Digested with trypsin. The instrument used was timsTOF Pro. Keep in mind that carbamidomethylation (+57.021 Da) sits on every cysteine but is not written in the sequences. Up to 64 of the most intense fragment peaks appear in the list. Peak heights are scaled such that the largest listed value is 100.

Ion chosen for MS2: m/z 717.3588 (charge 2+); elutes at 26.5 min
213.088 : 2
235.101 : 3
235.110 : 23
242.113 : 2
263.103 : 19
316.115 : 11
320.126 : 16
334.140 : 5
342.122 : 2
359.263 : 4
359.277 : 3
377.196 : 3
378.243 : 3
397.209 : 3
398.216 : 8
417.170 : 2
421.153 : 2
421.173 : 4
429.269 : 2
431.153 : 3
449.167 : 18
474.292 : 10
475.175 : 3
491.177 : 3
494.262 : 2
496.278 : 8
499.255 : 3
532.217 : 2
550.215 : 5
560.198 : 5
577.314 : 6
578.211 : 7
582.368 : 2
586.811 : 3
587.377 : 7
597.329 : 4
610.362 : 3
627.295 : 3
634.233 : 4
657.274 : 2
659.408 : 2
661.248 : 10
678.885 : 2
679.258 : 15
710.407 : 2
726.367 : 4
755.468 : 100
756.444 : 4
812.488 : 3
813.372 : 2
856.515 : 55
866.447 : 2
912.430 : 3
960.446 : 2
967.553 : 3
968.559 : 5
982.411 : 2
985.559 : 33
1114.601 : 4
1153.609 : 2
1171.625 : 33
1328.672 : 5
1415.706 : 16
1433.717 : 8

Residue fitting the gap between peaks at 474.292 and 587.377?
Here the gap is 113.085, a match for leucine or isoleucine (L/I) with its residue mass of 113.084.

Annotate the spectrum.
755.468 -> y7; 856.515 -> y8; 985.559 -> y9; 1171.625 -> y11; 235.110 -> a2; 263.103 -> b2; 449.167 -> b4; 320.126 -> b3; 679.258 -> b6; 316.115 -> GEE internal; 661.248 -> b6-H2O; 474.292 -> y4; 496.278 -> PALDV internal; 1433.717 -> precursor; 587.377 -> y5; 578.211 -> b5; 577.314 -> y11-H2O^2+; 550.215 -> a5; 334.140 -> FGE internal; 560.198 -> b5-H2O; 359.263 -> y3; 421.173 -> a4; 1114.601 -> y10; 967.553 -> y9-H2O; 431.153 -> b4-H2O; 397.209 -> PALD internal; 1153.609 -> y11-H2O

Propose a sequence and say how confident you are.
1) DFGEETPALDVIK (prob. 90%)

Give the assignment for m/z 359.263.
m/z 359.263 is y3: the last 3 residues (VIK), charge 1+.

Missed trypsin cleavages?
No missed sites.